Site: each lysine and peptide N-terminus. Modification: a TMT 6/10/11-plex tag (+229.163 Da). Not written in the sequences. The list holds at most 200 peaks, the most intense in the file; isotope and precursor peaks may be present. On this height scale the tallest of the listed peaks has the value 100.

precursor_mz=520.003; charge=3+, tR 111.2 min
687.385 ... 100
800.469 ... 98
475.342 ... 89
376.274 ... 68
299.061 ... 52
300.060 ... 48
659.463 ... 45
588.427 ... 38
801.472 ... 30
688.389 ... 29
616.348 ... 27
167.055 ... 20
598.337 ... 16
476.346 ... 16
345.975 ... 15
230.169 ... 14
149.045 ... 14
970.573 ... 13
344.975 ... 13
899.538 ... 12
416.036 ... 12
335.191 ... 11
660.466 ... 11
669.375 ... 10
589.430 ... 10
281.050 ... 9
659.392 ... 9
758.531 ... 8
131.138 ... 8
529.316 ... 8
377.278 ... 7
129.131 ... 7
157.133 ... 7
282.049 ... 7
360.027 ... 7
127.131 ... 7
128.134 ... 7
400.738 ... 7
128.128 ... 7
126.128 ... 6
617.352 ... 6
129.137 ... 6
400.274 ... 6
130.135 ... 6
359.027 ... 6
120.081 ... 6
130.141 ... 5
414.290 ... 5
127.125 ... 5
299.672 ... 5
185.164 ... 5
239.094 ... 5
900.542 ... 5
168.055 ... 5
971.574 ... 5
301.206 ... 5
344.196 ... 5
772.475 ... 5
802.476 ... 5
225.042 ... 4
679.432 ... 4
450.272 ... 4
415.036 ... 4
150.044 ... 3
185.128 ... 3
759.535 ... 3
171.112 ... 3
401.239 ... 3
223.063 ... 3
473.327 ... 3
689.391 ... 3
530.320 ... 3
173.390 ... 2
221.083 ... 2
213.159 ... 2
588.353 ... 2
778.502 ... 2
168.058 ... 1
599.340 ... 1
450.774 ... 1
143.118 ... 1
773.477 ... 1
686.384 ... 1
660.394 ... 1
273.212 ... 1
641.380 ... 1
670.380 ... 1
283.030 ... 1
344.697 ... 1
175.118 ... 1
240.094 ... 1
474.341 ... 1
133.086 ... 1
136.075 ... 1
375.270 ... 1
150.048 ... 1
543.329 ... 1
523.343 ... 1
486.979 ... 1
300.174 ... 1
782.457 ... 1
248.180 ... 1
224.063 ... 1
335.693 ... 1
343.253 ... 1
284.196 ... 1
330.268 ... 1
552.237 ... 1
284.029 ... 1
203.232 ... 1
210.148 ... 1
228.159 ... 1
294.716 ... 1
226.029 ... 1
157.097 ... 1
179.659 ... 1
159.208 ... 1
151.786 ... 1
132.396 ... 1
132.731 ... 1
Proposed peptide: AVESALVAIVK - 99%
Modified residues: only the fixed ones | Calculated mass: 1556.9907 Da | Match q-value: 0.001 | Species: Drosophila melanogaster | Neutral mass: 1556.987 Da | Order taken from the database: none
Matched peaks: 687.385: b5, 800.469: b6, 475.342: y2, 376.274: y1, 659.463: y4, 588.427: y3, 801.472: b6 isotope, 688.389: b5 isotope, 616.348: b4, 598.337: b4-H2O, 476.346: y2 isotope, 230.169: whole tag, 970.573: b8, 899.538: b7, 660.466: y4 isotope, 669.375: b5-H2O, 589.430: y3 isotope, 659.392: a5, 758.531: y5, 131.138: reporter, 529.316: b3, 377.278: y1 isotope, 129.131: reporter, 157.133: internal AL-CO, 127.131: reporter, 128.134: reporter, 128.128: reporter, 126.128: reporter, 617.352: b4 isotope, 129.137: reporter, 400.274: b2, 130.135: reporter, 130.141: reporter, 127.125: reporter, 185.164: internal LV-CO, 900.542: b7 isotope, 971.574: b8 isotope, 301.206: b1, 772.475: a6, 802.476: b6 2nd isotope, 185.128: internal AL, 759.535: y5 isotope, 171.112: internal VA, 689.391: b5 2nd isotope, 530.320: b3 isotope, 213.159: internal LV, 588.353: a4, 599.340: b4-H2O isotope, 143.118: internal VA-CO, 773.477: a6 isotope, 660.394: a5 isotope, 273.212: a1, 670.380: b5-H2O isotope, 782.457: b6-H2O, 284.196: internal ALV, 294.716: y3^2

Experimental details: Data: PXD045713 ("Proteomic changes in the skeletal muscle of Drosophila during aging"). Source species: Drosophila melanogaster. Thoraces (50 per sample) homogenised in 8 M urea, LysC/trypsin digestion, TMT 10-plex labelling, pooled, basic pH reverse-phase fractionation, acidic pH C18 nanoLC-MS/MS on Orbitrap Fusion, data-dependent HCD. Conditions of this sample: run type: fraction series; strain: w1118; material: thorax (skeletal muscle), male; mixed conditions: age 1 week and 8 weeks; fraction: 2. Digestion was done with trypsin. The measurements used Orbitrap Fusion as the mass spectrometer and HCD for fragmentation.